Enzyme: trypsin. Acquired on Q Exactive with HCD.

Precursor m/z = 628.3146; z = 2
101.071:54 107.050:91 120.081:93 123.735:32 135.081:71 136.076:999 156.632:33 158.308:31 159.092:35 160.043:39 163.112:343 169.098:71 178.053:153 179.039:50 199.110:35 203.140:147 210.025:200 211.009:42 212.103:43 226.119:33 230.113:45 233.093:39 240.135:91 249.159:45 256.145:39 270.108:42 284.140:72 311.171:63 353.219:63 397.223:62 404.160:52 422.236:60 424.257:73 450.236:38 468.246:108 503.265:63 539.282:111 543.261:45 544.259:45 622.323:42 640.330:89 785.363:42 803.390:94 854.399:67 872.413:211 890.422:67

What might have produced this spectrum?
APAALDTYSYLA (99%)

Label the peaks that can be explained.
203.140: y2; 169.098: b2; 240.135: b3; 311.171: b4; 424.257: b5; 539.282: b6; 640.330: b7; 803.390: b8; 890.422: b9; 622.323: b7-18; 872.413: b9-18; 353.219: PAAL internal; 468.246: PAALD internal; 136.076: immonium Y